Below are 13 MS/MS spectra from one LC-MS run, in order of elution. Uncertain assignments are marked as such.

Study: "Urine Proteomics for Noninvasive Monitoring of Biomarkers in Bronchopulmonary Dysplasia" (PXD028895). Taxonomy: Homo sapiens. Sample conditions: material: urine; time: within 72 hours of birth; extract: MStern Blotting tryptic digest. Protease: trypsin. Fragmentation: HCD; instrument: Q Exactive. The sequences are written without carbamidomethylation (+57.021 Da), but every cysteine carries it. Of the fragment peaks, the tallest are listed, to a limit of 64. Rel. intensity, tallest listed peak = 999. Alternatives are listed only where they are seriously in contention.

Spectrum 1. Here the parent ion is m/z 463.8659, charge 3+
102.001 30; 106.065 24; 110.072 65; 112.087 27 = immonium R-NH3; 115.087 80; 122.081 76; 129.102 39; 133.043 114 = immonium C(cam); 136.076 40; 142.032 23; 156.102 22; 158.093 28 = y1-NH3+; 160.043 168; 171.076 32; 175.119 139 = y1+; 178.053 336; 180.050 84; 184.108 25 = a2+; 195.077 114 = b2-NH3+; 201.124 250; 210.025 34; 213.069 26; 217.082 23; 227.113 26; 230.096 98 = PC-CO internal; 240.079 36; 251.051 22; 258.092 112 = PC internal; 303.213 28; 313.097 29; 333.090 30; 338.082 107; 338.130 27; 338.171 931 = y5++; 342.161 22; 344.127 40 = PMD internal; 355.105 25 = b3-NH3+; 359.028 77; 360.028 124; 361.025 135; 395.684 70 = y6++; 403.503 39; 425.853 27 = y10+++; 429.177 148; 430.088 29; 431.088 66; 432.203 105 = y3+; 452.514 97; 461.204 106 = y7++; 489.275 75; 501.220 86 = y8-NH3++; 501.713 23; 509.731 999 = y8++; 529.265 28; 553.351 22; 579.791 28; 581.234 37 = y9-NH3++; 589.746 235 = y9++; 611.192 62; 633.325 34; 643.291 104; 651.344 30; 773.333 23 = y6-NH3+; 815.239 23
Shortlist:
1) NPCPMDSRPCR (firm)
Modified residues: only the fixed ones
Precursor error: +0.8 ppm
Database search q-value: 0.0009
From protein: Fibulin-7 (FBLN7, Q53RD9)
Observed mass: 1388.576 Da
Stretches of unproven order: S7-R8, P9-C10

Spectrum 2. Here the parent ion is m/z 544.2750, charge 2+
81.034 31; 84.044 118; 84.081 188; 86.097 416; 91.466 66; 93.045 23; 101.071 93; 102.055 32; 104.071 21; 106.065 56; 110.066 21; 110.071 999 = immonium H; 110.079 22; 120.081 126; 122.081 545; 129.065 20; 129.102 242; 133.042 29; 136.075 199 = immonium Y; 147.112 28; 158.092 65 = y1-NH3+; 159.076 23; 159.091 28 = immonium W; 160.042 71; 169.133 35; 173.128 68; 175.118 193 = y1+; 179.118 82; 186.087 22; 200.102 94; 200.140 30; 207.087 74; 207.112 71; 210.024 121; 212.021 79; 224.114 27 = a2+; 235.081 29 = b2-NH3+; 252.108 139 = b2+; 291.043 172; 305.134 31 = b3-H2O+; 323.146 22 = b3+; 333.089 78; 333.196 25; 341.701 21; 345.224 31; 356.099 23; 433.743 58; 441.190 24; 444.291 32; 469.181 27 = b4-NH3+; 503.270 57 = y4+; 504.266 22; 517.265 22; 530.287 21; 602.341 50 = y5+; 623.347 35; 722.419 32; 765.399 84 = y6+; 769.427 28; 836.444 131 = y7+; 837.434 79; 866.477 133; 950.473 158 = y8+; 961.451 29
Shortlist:
1) HNAYVAAWR (firm)
Modified residues: none
Precursor error: -0.4 ppm
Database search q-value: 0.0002
From protein: Protein FAM171A1 (FAM171A1, Q5VUB5)
Observed mass: 1086.535 Da
Stretches of unproven order: A6-W8

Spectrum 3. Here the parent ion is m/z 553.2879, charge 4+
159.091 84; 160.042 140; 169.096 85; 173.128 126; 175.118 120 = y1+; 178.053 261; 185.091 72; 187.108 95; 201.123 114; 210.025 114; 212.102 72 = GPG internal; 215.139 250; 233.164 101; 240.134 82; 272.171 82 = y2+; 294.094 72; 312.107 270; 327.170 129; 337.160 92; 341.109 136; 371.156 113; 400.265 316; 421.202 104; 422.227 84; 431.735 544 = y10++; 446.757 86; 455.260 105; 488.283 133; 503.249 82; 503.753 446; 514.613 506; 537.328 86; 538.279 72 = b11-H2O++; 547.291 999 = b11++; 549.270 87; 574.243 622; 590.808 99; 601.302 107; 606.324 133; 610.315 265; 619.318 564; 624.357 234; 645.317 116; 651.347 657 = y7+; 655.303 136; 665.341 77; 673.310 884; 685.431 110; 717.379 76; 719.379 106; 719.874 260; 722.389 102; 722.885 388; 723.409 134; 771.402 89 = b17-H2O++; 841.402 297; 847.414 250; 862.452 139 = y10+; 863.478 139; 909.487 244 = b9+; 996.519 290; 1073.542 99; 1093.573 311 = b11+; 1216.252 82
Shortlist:
1) SRSPSPSPLPSPASGPGPGAPGPR (fair)
Observed mass: 2209.122 Da

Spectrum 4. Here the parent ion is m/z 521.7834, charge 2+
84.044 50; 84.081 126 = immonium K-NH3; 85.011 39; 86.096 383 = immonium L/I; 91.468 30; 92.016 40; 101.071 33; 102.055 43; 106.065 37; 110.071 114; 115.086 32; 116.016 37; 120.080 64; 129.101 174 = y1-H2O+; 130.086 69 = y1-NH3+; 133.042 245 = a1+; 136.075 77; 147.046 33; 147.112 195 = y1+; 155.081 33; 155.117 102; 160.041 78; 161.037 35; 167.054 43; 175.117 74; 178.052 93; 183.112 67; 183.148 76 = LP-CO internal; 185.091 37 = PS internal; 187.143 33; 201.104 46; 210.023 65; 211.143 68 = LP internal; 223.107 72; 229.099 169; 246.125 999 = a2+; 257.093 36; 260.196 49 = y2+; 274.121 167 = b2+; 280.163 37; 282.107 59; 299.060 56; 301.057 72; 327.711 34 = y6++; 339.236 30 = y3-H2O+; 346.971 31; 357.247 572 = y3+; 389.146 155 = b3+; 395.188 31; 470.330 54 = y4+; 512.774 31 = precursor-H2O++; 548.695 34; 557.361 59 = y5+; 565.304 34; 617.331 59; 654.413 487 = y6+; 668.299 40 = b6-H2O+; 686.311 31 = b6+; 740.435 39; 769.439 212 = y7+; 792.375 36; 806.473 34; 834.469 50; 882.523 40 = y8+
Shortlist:
1) CLDPSLPLK (firm)
Modified residues: only the fixed ones
Precursor error: -0.6 ppm
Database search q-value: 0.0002
From protein: Complement component C1q receptor (CD93, Q9NPY3)
Observed mass: 1041.552 Da
Stretches of unproven order: none

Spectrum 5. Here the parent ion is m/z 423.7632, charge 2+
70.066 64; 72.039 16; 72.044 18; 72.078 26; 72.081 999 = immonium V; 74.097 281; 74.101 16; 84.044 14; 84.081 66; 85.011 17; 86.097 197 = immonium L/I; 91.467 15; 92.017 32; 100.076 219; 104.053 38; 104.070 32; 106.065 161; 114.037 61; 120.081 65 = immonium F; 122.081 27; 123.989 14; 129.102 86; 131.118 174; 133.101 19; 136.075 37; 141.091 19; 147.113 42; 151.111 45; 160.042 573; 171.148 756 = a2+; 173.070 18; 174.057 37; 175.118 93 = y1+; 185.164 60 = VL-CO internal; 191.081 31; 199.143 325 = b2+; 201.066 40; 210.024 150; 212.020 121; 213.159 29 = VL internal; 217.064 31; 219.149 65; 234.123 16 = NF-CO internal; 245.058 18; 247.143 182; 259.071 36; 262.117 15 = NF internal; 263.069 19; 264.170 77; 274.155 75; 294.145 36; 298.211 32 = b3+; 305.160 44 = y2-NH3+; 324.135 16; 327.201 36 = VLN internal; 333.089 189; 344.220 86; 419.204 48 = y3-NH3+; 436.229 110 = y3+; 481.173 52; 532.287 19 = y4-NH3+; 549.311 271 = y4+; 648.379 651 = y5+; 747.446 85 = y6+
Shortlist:
1) VVVLNFR (firm)
Modified residues: none
Precursor error: -0.6 ppm
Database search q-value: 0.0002
From protein: Procollagen C-endopeptidase enhancer 2 (PCOLCE2, Q9UKZ9)
Observed mass: 845.512 Da
Stretches of unproven order: N5-F6

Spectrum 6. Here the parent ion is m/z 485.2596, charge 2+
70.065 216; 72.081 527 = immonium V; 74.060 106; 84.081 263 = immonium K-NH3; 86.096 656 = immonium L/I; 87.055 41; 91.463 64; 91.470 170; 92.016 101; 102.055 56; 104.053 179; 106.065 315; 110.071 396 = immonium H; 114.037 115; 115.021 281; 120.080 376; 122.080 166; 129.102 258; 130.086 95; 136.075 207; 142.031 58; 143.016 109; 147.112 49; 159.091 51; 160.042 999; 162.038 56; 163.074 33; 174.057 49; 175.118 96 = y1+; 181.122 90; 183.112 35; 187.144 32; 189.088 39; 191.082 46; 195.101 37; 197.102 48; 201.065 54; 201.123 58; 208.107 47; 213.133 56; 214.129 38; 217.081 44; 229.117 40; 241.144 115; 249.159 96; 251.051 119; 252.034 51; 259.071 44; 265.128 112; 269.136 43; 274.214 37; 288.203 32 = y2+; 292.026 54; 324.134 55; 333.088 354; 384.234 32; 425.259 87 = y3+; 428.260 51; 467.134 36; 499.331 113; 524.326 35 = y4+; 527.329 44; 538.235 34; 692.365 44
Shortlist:
1) KSDDVHLR (good)
Modified residues: none
Precursor error: +0.7 ppm
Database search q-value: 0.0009
From protein: Lysine-specific demethylase 2B (KDM2B, Q8NHM5)
Observed mass: 968.505 Da
Stretches of unproven order: K1-D4

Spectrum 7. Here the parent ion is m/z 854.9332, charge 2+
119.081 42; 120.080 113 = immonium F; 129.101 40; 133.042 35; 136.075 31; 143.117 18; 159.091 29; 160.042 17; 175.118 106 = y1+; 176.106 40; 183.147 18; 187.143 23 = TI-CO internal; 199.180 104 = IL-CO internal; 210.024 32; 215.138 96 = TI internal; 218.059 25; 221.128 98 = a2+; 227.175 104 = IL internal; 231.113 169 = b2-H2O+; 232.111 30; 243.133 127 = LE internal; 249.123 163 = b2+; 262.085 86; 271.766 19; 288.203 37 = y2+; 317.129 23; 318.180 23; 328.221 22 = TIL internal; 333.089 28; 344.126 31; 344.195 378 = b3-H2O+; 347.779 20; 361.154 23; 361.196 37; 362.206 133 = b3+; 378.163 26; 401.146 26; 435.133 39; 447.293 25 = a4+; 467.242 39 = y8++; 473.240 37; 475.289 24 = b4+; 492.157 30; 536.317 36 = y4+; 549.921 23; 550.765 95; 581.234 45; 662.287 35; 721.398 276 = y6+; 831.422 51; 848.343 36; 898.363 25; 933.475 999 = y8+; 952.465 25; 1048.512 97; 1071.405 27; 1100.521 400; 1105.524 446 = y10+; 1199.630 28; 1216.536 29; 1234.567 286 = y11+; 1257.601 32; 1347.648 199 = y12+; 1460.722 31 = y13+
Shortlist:
1) FTILEGDPDGQFTIR (firm)
Modified residues: none
Precursor error: +3.0 ppm
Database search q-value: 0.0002
From protein: Cadherin-15 (CDH15, P55291)
Observed mass: 1707.852 Da
Stretches of unproven order: F1-T2, G6-D7, P8-D9, G10-Q11, F12-T13

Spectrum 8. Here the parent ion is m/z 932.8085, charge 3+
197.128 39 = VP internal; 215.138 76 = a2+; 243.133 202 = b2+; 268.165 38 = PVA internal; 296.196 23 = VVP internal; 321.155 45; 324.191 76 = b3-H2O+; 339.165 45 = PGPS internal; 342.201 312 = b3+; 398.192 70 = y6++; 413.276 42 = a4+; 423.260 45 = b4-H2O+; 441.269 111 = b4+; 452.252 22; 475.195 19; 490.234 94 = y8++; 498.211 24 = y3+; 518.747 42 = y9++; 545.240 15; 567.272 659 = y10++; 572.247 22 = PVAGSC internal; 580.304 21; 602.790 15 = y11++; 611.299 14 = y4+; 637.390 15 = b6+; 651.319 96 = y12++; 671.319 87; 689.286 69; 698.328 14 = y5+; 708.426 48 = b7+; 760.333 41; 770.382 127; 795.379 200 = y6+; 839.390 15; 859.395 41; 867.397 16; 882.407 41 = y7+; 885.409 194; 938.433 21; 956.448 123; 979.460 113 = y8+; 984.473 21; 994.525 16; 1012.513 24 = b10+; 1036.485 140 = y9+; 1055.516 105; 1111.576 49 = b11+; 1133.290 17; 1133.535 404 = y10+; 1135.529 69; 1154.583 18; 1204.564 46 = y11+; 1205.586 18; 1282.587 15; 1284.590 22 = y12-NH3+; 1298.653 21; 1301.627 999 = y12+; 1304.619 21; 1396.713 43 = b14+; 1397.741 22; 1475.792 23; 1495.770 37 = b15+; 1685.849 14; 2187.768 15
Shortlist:
1) ELVVPVAGSCVVDAVPAPGPSPSLYCR (firm)
Modified residues: only the fixed ones
Precursor error: +1.8 ppm
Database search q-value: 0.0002
From protein: Ephrin type-B receptor 4 (EPHB4, P54760)
Observed mass: 2795.404 Da
Stretches of unproven order: E1-L2, P5-V6, G8-C10, V12-A14, Y25-R27

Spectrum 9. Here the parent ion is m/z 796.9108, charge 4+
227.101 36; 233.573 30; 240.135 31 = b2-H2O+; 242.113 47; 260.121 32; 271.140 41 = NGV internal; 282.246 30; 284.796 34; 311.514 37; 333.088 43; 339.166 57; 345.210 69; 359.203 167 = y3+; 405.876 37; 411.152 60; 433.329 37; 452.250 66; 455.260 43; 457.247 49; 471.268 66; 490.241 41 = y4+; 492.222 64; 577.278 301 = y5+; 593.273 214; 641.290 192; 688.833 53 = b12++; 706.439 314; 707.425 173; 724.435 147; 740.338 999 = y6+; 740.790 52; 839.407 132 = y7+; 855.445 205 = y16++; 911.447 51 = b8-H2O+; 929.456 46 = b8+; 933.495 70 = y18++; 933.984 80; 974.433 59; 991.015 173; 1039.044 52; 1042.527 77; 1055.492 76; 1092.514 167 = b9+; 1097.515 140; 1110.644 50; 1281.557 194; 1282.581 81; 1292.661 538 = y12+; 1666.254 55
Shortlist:
1) EKEDQVLSYINGVTTSKPGVSLVYSMPSR (good)
Modified residues: none
Precursor error: +0.6 ppm
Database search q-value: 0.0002
From protein: Endothelial cell-selective adhesion molecule (ESAM, Q96AP7)
Observed mass: 3183.614 Da
Stretches of unproven order: E1-S8, I10-N11, T14-K17, P18-L22, P27-R29

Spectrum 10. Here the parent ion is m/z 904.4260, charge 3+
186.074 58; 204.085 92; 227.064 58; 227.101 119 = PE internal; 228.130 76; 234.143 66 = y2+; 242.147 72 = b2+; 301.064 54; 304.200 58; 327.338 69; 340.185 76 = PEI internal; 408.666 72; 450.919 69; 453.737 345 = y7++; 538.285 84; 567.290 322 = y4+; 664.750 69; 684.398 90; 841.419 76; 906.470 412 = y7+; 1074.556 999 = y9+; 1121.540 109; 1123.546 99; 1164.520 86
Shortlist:
1) LQEGGSVTMTCSSEGLPAPEIFWSK (good)
Modified residues: only the fixed ones
Precursor error: -2.1 ppm
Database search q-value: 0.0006
From protein: Vascular cell adhesion protein 1 (VCAM1, P19320)
Observed mass: 2710.256 Da
Stretches of unproven order: L1-Q2, E3-L16, P17-A18, P19-I21, F22-W23, S24-K25

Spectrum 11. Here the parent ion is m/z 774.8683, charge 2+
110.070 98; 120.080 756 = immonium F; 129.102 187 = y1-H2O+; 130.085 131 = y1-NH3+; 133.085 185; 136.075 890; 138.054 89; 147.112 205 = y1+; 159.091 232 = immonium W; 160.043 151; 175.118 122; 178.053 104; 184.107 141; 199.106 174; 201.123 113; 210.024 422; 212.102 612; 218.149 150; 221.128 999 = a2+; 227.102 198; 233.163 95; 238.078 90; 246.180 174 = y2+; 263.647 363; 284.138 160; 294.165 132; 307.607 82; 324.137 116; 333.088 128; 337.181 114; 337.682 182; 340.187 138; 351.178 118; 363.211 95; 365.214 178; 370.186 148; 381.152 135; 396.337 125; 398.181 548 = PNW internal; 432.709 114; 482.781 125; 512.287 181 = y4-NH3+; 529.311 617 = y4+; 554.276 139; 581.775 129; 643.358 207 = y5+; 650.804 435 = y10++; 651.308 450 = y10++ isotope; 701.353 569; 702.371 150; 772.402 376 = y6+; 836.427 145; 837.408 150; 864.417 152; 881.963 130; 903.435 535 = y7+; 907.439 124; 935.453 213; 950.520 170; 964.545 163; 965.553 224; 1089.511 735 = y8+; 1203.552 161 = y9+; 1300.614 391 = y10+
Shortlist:
1) TFPNWMENPWVK (firm)
Modified residues: none
Precursor error: -0.7 ppm
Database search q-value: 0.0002
From protein: Ephrin type-B receptor 2 (EPHB2, P29323)
Observed mass: 1547.722 Da
Stretches of unproven order: T1-F2, P9-W10

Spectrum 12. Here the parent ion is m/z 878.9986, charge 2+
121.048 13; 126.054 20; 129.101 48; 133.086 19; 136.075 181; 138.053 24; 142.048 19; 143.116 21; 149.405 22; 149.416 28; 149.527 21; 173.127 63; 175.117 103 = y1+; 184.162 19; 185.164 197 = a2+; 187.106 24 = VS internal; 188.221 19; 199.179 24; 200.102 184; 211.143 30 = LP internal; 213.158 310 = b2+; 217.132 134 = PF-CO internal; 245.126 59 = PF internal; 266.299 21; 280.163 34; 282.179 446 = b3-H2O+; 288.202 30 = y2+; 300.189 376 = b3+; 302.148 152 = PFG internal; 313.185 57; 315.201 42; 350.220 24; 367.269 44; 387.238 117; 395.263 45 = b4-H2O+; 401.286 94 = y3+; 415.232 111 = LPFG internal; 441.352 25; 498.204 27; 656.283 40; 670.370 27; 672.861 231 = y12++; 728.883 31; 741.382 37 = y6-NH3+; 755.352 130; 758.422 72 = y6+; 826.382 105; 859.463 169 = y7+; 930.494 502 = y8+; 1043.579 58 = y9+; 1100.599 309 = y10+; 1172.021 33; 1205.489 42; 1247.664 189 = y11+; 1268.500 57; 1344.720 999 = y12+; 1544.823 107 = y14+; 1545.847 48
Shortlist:
1) LVSLPFGIATNQDLIR (firm)
Modified residues: none
Precursor error: -3.2 ppm
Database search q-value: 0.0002
From protein: Hemicentin-1 (HMCN1, Q96RW7)
Observed mass: 1755.983 Da
Stretches of unproven order: L1-V2, N11-D13

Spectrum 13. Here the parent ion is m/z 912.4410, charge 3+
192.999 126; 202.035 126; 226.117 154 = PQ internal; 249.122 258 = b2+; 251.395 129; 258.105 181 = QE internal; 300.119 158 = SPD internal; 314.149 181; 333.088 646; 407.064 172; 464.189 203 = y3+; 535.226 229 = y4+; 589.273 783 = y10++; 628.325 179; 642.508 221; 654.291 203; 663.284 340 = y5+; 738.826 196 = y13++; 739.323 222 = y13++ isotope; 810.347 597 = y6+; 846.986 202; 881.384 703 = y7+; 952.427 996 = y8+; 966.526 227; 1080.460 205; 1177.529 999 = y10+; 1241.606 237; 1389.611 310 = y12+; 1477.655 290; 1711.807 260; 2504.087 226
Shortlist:
1) TFEGDIQELLISPDPQAAFQACER (good)
Modified residues: only the fixed ones
Precursor error: +3.8 ppm
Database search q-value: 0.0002
From protein: Collagen alpha-3(V) chain (COL5A3, P25940)
Observed mass: 2734.301 Da
Stretches of unproven order: T1-F2, E3-I11, P13-D14, P15-Q16, C22-R24